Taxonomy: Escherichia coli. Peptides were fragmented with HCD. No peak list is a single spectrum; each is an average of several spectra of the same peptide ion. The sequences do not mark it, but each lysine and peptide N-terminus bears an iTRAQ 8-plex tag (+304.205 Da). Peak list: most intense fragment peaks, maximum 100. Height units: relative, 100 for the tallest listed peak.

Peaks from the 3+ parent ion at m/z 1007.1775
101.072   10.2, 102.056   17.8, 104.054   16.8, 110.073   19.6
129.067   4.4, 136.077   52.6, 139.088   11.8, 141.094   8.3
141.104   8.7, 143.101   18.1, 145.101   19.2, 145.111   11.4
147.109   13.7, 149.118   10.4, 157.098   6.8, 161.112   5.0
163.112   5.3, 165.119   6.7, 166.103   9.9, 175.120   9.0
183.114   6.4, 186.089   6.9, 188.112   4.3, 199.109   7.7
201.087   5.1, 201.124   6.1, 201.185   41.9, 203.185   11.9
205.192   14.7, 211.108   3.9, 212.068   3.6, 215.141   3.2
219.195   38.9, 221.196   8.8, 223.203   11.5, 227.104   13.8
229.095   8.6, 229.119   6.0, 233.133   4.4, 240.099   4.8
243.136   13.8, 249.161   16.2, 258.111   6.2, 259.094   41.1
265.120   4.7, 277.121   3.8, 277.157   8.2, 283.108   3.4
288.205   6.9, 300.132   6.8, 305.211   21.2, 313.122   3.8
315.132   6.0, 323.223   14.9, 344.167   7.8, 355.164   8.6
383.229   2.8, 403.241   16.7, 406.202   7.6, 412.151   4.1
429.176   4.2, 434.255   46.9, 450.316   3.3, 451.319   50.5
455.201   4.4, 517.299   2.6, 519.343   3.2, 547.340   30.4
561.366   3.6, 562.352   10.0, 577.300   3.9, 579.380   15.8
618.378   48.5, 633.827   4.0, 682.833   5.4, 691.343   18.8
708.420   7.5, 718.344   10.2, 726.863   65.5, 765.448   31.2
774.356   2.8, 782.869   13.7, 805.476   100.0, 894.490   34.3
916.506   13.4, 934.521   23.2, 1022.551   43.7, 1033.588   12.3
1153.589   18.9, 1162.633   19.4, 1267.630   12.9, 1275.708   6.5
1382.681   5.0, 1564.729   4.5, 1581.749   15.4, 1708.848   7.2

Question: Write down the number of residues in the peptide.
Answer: 20 residues long.

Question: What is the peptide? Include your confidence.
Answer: ELAFEQMNNAEYIEVEPEQK
Assignment confidence: 0.99
Other contenders: -

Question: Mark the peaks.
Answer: 451.32 (y(1)), 579.38 (y(2)), 708.42 (y(3)), 805.48 (y(4)), 403.24 (y(4)++), 934.52 (y(5)), 1033.59 (y(6)), 517.30 (y(6)++), 1162.63 (y(7)), 1275.71 (y(8)), 434.26 (b(1)), 547.34 (b(2)), 618.38 (b(3)), 765.45 (b(4)), 894.49 (b(5)), 1022.55 (b(6)), 1153.59 (b(7)), 1267.63 (b(8)), 1581.75 (b(11)), 561.37 (y(2)-H2O), 562.35 (y(2)-NH3), 916.51 (y(5)-H2O), 1564.73 (b(11)-NH3), 519.34 (a(2)), 186.09 (NA internal), 199.11 (EP-CO internal), 201.09 (AE internal), 201.12 (EV-CO internal), 211.11 (EV-H2O internal), 215.14 (IE-CO internal), 227.10 (EP internal), 229.10 (NN internal), 229.12 (EV internal), 240.10 (EQ-H2O internal), 243.14 (IE internal), 249.16 (YI-CO internal), 258.11 (EQ internal), 277.12 (FE internal), 277.16 (YI internal), 300.13 (NNA internal), 315.13 (NAE internal), 355.16 (PEQ internal), 406.20 (EYI internal), 429.18 (NNAE internal), 101.07 (Q immonium), 102.06 (E immonium), 104.05 (M immonium), 136.08 (Y immonium), 305.21 (intact tag)

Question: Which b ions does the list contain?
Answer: b1, b2, b3, b4, b5, b6, b7, b8 and b11.